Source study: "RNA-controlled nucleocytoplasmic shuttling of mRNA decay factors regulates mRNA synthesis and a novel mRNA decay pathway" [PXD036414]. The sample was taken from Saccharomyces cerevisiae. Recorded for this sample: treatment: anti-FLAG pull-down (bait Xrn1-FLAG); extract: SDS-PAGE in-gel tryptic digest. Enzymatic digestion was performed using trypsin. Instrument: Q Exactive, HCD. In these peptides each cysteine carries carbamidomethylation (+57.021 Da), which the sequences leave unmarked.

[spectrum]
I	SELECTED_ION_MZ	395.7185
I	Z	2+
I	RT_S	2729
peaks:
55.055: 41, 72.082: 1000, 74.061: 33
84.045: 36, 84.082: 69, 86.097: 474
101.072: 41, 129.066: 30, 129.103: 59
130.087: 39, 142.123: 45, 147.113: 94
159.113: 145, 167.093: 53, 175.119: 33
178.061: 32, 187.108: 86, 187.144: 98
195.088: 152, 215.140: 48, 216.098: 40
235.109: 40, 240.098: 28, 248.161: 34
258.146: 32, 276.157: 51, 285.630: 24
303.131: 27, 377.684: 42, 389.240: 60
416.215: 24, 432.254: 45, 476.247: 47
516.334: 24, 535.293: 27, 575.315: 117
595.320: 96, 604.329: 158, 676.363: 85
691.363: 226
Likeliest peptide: VSSQLEK
P(correct): 0.99
Not ruled out: nothing close
PTMs: none
Elemental formula: C33H59N9O13
Calculated mass: 789.4232 Da
Error: -1.0 ppm
Cleavages seen: 5 of 6
Taxon: Saccharomyces cerevisiae
Precursor neutral mass: 789.422 Da
Matched peaks: V immonium 72.08, E-H2O immonium 84.05, K-NH3 immonium 84.08, L/I immonium 86.10, Q immonium 101.07, y1-H2O 129.10, y1-NH3 130.09, y1 147.11, a2 159.11, b2 187.11, internal SQ 216.10, y2-H2O 258.15, y2 276.16, internal SSQ 303.13, y3 389.24, internal SSQL 416.22, y5 604.33, y6 691.36